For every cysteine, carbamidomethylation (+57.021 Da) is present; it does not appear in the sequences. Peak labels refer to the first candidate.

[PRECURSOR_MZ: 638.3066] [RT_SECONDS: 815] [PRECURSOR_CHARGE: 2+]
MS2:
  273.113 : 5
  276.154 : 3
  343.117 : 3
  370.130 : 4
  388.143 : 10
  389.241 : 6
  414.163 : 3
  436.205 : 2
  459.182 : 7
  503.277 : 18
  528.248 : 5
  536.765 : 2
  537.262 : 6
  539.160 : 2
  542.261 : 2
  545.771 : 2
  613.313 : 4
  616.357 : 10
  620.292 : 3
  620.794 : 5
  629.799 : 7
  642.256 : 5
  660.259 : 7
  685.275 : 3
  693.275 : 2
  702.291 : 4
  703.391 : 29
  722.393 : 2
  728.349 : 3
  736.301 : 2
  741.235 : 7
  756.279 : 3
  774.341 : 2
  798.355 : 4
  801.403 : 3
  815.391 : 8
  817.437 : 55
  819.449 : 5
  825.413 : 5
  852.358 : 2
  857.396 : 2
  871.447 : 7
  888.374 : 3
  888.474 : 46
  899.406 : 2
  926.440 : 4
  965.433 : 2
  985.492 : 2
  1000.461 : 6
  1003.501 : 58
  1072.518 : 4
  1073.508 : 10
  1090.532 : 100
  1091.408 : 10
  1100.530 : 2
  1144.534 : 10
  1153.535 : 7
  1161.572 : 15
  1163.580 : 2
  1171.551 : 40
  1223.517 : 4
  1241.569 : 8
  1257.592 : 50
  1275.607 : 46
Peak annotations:
y2: 276.154
y3: 389.241
y4: 503.277
y5: 616.357
y6: 703.391
y7: 817.437
y8: 888.474
y9: 1003.501
y10: 1090.532
y10^2: 545.771
y11: 1161.572
b3: 273.113
b4: 388.143
b5: 459.182
b7: 660.259
b10: 1000.461
y8-NH3: 871.447
y9-H2O: 985.492
y10-H2O: 1072.518
y10-NH3: 1073.508
y10-H2O^2: 536.765
y10-NH3^2: 537.262
y11-NH3: 1144.534
b4-H2O: 370.130
b7-H2O: 642.256
precursor-NH3^2: 629.799
precursor: 1275.607
Sequence: NASDANSLNIEK
ID confidence: 0.99
Calculated mass: 1274.6103 Da
Mass error: -9.1 ppm
Bond coverage: 10 of 11
Source protein: Transaldolase (PDIGIT_LOCUS14027, A0A9W4UTG1)
Location: 265-276
Species: Periconia digitata
Precursor neutral mass: 1274.599 Da
Order taken from the database: E11-K12

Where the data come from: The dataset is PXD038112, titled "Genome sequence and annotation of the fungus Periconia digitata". Material from Periconia digitata was analysed. Mycelium ground in liquid nitrogen, sequential Tris/NaCl/urea/guanidine extraction, reduction, alkylation, trypsin digestion, C18 cleanup; nanoUHPLC timsTOF Pro PASEF DDA, Aurora C18 column, 57 min gradient. The sample: strain: Y3 (CNCM I-4278); material: mycelium. enzyme=trypsin. Data acquired on timsTOF Pro.